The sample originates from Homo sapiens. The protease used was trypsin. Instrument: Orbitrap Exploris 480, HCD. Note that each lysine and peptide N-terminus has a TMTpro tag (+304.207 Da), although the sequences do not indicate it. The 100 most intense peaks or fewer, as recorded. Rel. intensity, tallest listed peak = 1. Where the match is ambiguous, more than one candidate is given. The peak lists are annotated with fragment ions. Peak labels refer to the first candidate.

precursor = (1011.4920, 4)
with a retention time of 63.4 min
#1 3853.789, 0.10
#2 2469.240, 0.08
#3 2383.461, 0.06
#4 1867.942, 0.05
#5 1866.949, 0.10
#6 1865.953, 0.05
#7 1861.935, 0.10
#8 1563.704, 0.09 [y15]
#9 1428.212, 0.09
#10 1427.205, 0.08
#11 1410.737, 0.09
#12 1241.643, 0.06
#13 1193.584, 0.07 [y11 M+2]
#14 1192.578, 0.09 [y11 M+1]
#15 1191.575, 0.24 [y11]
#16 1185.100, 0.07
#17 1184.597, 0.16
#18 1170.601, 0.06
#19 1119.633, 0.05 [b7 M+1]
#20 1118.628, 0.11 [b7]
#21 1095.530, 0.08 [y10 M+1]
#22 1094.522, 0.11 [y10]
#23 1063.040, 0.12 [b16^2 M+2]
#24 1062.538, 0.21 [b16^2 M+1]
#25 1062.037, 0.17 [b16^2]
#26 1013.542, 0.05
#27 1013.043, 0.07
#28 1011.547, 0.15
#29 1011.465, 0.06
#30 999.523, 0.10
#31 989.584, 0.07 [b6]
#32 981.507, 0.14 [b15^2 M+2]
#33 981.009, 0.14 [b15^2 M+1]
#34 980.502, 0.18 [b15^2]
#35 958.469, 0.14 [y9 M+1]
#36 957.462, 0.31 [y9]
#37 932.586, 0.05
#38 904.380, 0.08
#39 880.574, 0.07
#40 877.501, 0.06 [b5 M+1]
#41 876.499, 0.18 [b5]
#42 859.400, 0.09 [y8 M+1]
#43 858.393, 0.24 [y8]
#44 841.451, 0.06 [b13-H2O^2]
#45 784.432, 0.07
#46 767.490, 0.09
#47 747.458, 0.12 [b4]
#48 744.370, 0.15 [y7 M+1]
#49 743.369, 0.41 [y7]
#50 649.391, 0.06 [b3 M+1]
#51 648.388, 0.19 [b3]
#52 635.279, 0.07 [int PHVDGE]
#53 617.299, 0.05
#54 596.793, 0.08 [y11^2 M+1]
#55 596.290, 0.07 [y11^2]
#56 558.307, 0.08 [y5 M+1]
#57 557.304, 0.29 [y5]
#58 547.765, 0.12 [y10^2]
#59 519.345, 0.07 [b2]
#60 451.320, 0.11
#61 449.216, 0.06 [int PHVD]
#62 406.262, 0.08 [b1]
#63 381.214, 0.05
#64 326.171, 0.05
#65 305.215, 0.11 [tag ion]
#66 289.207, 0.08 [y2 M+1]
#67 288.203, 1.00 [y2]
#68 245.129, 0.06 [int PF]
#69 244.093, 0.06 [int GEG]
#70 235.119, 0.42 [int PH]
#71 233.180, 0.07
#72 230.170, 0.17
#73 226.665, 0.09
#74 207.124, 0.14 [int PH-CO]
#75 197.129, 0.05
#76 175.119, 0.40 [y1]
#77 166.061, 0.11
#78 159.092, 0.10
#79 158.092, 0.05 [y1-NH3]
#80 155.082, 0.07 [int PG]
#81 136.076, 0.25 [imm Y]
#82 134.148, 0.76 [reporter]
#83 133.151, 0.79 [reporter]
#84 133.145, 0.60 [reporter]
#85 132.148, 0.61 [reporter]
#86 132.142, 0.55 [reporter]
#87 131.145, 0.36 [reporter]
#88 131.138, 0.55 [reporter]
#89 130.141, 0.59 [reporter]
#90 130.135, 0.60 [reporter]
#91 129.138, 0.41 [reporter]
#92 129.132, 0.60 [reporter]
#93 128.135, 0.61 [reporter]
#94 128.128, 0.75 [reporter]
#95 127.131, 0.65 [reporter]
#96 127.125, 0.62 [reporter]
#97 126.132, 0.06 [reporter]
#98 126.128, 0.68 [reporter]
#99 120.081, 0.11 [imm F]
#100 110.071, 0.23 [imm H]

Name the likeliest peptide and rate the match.
TLEVEIEPGVRDGMEYPFIGEGEPHVDGEPGDLR, almost certain

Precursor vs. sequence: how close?
theoretical_mz=1011.4970; error=-5.0 ppm.

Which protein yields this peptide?
DnaJ homolog subfamily B member 11 (DNAJB11, Q9UBS4), residues 207 to 240.